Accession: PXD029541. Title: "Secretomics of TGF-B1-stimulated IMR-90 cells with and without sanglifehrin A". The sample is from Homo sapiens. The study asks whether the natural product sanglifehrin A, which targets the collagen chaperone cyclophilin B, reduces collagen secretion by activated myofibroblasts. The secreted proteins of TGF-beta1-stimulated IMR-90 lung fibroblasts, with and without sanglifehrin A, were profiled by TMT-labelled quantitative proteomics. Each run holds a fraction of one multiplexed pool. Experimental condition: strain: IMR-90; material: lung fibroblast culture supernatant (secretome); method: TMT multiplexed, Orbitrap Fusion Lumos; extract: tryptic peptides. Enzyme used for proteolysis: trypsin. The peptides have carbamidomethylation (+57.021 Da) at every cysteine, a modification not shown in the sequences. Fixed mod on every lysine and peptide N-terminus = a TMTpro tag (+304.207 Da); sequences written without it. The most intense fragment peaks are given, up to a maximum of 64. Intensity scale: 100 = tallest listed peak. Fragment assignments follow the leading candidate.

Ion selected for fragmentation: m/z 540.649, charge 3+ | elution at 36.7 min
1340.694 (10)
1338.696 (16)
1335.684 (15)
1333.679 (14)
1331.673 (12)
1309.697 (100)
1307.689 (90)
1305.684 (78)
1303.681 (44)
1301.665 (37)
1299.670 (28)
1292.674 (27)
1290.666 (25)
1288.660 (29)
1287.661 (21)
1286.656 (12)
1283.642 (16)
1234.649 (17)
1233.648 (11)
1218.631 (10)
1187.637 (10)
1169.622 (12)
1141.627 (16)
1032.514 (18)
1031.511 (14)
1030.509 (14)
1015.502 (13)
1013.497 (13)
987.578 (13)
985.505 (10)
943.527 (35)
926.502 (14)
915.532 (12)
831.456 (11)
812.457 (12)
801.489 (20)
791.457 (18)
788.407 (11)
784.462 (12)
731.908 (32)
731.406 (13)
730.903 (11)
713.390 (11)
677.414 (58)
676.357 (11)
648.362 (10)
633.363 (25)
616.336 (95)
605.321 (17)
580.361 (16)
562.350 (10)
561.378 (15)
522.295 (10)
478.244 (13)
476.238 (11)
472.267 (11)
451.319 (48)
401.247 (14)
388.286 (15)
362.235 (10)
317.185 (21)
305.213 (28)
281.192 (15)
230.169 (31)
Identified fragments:
intact tag	305.213
b3++	317.185
b1	362.235
y1	451.319
b6++	472.267
y2-H2O	562.350
y2	580.361
b3-NH3	616.336
b3	633.363
y3	677.414
b4-NH3	713.390
y4	791.457
b5-NH3	812.457
a6	915.532
b6-NH3	926.502
b6	943.527
y6	987.578
a8	1141.627
b8	1169.622
Candidate sequences:
  GRDPVNPEK [0.99]
Modifications: only the fixed ones
Formula: C58[13C]14H120N16[15N]4O21
Share of listed intensity explained: 32%
Bonds covered: 6 of 8
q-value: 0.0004
From protein: Multifunctional procollagen lysine hydroxylase and glycosyltransferase LH3 (PLOD3, O60568)
Species: Homo sapiens
Measured neutral mass: 1618.925 Da
Order taken from the database: R2-D3, P4-V5